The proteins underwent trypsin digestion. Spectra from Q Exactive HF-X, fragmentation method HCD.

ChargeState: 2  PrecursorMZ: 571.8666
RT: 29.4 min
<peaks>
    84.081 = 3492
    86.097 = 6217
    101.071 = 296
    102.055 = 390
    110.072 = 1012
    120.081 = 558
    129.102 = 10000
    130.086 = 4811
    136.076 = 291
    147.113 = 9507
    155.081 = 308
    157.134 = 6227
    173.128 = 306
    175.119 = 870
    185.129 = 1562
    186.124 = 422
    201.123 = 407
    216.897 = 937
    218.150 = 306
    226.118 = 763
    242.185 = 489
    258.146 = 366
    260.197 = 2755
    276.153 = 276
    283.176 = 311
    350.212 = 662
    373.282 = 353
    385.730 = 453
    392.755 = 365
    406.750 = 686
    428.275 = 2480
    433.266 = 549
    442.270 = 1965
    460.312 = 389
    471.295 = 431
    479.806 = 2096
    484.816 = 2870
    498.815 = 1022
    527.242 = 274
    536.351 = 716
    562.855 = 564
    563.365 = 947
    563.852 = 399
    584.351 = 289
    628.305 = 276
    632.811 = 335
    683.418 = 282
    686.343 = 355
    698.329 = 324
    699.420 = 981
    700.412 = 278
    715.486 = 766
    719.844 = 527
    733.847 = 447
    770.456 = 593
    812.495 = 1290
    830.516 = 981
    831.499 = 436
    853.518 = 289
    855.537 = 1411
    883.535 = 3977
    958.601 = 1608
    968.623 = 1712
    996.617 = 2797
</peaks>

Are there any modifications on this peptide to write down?
None.

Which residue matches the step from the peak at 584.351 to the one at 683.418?
Delta = 99.067; match: valine (V) (residue mass 99.068).

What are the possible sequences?
AIKDRVSLIK
Confidence in the match: 99%
Competing matches: nothing close

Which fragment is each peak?
84.081: imm. K-NH3
86.097: imm. L/I
129.102: y1-H2O
130.086: y1-NH3
147.113: y1
157.134: a2
173.128: int(SL-CO)
185.129: b2
201.123: int(SL)
242.185: y2-H2O
260.197: y2
373.282: y3
385.730: b7++
406.750: y7-H2O++
433.266: b8-H2O++
442.270: b8++
460.312: y4
471.295: y8-NH3++
479.806: y8++
498.815: b9++
536.351: y9++
562.855: parent-H2O++
584.351: b5
683.418: b6
715.486: y6
770.456: b7
812.495: y7-H2O
830.516: y7
855.537: a8
883.535: b8
958.601: y8
968.623: a9
996.617: b9

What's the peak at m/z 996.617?
At m/z 996.617: b9, corresponding to the first 9 residues (AIKDRVSLI), charge 1+.

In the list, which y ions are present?
y1, y2, y3, y4, y6, y7, y8 and y9.

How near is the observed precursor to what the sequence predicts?
Computed m/z 571.8664, giving +0.3 ppm error.

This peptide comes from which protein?
Serine/threonine-protein kinase WNK1 (Wnk1, P83741), residues 557 to 566.